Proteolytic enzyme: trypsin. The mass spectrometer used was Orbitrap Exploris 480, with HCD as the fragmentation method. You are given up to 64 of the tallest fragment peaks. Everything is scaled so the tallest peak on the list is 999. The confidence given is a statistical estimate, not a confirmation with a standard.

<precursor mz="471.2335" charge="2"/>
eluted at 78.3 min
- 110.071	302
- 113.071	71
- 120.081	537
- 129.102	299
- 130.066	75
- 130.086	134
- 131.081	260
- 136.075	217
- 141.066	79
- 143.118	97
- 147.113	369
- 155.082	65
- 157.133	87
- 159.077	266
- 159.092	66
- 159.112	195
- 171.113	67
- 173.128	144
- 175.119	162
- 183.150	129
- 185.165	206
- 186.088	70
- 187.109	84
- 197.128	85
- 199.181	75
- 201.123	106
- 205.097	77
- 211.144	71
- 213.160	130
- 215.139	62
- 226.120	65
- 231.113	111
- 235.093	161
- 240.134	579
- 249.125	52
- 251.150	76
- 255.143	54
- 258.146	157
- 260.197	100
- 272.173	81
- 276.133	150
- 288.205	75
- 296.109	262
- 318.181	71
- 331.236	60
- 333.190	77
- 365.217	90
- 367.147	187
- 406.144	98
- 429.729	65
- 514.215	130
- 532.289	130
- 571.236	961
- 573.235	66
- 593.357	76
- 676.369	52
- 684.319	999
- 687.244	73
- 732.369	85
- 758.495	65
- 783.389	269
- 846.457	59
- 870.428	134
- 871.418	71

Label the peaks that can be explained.
Imm-F at 120.081, y1-H2O at 129.102, y1-NH3 at 130.086, a2 at 131.081, b2-H2O at 141.066, int(LG-CO) at 143.118, y1 at 147.113, b2 at 159.077, int(SV-CO) at 159.112, int(LG) at 171.113, int(VL-CO) at 185.165, int(SV) at 187.109, int(GF) at 205.097, int(VL) at 213.160, b3-H2O at 240.134, b3 at 258.146, int(GFA) at 276.133, y2 at 296.109, int(LGF) at 318.181, y3 at 367.147, y4 at 514.215, y5 at 571.236, y6 at 684.319, y7 at 783.389, y8 at 870.428

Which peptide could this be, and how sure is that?
ASVLGFAC[Methylthio]K (confident)

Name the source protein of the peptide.
Glutamyl aminopeptidase (Enpep, P50123), residues 737 to 745.